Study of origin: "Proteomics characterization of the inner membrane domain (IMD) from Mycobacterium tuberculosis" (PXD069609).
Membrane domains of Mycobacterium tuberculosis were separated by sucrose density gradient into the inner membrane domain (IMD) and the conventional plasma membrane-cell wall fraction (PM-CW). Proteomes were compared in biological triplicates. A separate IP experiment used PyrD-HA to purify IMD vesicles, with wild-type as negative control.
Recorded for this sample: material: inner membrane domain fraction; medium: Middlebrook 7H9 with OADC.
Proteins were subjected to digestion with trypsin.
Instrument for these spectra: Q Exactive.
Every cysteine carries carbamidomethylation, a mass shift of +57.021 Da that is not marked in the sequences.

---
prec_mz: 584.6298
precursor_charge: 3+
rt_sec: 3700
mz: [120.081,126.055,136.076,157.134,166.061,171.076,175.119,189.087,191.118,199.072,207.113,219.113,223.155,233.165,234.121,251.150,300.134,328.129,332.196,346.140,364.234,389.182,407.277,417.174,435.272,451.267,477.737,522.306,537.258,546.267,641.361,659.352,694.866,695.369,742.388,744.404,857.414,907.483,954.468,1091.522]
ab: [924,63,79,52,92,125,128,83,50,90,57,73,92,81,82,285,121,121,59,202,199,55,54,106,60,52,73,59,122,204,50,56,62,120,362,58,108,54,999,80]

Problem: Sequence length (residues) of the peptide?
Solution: Residues: 15.

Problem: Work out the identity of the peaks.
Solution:
120.08: Imm-F
136.08: Imm-Y
175.12: y1
189.09: a2
191.12: int(FA-CO)
199.07: b2-H2O
219.11: int(FA)
223.16: int(LH-CO)
251.15: int(LH)
332.20: int(FAL)
346.14: b3-H2O
364.23: int(LLH)
417.17: b4-H2O
435.27: int(ALLH)
451.27: y3
477.74: y8^2
522.31: y4
537.26: y9-H2O^2
546.27: y9^2
659.35: y11^2
694.87: y12^2
742.39: y6
857.41: y7
954.47: y8
1091.52: y9

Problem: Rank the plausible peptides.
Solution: ESFALLHPDGYALYR (99%)

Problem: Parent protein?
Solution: N-acetyltransferase Eis (eis, P9WFK7), residues 213 to 227.

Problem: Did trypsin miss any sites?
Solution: No, none.